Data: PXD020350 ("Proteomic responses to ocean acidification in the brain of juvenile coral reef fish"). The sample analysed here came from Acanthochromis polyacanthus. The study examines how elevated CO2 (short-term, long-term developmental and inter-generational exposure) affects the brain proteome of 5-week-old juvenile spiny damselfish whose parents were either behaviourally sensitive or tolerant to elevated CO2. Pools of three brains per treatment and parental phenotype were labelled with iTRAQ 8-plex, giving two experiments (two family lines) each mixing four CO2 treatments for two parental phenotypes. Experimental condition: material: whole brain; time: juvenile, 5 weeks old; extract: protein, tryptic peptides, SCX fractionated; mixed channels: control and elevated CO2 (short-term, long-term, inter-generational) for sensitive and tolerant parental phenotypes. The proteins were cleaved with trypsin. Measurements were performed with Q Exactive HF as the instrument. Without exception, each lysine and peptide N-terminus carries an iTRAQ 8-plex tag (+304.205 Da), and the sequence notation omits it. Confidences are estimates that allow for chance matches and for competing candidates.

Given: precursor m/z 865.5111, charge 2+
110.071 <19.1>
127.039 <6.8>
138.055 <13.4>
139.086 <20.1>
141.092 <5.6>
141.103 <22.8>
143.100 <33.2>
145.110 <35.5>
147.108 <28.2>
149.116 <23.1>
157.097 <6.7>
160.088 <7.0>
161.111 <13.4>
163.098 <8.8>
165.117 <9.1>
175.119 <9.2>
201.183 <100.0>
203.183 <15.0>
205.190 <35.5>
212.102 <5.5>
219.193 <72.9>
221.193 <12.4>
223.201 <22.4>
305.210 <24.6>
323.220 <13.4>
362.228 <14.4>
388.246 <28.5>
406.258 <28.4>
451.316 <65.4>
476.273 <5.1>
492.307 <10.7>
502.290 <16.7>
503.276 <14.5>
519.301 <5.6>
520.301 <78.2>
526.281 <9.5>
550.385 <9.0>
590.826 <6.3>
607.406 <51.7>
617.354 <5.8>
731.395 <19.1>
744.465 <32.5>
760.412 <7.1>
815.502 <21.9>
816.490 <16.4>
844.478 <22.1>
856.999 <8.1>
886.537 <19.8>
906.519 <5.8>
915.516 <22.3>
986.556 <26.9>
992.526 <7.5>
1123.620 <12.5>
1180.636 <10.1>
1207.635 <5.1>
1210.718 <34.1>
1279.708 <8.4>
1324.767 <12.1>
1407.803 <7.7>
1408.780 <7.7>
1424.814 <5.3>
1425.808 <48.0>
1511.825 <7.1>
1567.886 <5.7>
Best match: TNPNIAAHGVK (very high)
Mods: only the fixed ones; Molecular formula: C62[13C]14H128N22[15N]2O21; Calculated monoisotopic mass: 1729.0096 Da; Precursor error: -1.1 ppm; Intensity explained: 47%; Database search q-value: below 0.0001; Neutral mass: 1729.008 Da; Stretches of unproven order: none
Annotation: 520.30 -> b2 | 451.32 -> y1 | 607.41 -> y3 | 1210.72 -> y9 | 744.47 -> y4 | 406.26 -> b1 | 986.56 -> b7 | 305.21 -> tag ion | 915.52 -> b6 | 844.48 -> b5 | 815.50 -> y5 | 886.54 -> y6 | 110.07 -> Imm-H | 731.40 -> b4 | 502.29 -> b2-H2O | 816.49 -> a5 | 503.28 -> b2-NH3 | 1123.62 -> b8 | 1324.77 -> y10 | 492.31 -> a2 | 1180.64 -> b9 | 550.39 -> y2 | 1279.71 -> b10 | 857.00 -> p-NH3²⁺ | 157.10 -> internal GV | 590.83 -> b9²⁺ | 617.35 -> b3 | 212.10 -> internal NP